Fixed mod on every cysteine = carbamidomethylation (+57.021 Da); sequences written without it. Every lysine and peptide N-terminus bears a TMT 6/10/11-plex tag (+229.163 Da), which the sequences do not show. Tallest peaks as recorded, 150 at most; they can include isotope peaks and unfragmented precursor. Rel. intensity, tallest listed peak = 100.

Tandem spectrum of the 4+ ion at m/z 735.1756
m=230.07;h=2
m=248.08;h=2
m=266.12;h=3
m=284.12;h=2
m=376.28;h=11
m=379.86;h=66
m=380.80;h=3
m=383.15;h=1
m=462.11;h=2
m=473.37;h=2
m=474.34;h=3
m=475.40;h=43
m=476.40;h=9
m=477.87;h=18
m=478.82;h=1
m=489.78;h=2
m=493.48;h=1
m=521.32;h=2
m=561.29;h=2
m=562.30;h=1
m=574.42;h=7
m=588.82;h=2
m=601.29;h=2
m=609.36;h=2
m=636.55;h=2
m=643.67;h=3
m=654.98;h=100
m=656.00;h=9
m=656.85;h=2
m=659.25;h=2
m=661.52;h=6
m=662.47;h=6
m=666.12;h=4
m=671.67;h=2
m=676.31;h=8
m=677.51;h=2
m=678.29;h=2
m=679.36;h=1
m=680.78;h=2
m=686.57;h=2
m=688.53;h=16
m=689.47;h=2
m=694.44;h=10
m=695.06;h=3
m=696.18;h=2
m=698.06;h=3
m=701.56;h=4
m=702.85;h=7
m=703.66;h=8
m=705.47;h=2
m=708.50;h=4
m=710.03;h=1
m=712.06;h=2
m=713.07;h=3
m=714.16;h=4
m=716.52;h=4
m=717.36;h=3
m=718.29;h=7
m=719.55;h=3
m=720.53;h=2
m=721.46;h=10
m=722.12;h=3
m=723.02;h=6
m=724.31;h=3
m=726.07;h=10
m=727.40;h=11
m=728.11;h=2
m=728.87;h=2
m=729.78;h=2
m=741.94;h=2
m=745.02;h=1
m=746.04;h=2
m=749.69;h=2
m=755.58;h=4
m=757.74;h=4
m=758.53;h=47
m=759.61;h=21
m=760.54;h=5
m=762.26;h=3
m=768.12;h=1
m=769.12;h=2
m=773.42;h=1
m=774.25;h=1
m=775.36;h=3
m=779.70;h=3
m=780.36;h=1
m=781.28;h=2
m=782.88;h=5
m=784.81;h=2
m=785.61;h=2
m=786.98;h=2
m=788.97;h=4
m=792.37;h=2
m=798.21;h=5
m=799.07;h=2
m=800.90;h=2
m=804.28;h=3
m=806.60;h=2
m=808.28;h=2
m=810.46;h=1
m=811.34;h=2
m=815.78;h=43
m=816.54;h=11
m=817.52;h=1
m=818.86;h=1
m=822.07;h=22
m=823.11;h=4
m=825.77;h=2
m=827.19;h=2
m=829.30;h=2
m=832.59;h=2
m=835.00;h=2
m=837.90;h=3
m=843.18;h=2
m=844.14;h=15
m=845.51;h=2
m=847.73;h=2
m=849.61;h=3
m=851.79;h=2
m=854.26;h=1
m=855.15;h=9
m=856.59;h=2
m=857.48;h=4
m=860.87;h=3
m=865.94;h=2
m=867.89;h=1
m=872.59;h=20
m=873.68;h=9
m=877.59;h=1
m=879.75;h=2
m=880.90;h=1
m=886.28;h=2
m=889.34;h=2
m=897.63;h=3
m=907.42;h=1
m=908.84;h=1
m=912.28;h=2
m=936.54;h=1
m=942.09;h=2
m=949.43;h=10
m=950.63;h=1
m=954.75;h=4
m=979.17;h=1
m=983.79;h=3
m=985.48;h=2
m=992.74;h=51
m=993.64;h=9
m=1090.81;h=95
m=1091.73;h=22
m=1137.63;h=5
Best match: QQSFCAKPPPSPLSPVPSVVK
Posterior probability: 0.99
Next best: none close
Modifications: only the fixed ones
Formula: C126[13C]12H224N29[15N]3O35S
Mass error: -1.1 ppm
Matched intensity: 54%
Bonds covered: 10 of 20
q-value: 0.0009
Organism: Homo sapiens
Order not fixed by the main ion series: Q1-K7, P8-S11, P12-L13
Identified fragments:
b(7)++	654.98
b(16)++	1090.81
y(5)++	379.86
b(14)++	992.74
y(5)	758.53
y(14)++	815.78
y(2)	475.40
y(5) 13C	759.61
y(7)++	477.87
b(11)++	844.14
y(1)	376.28
b(13)++	949.43
y(2) 13C	476.40
y(3)	574.42
y(4)	661.52
y(6)	857.48
y(7)	954.75

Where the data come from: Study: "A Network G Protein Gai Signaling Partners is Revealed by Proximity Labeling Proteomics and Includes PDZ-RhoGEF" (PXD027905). Organism: Homo sapiens. Digestion protease: trypsin. These are CID spectra acquired on Orbitrap Fusion. Fragments were measured at unit resolution, so match them within 0.5 m/z.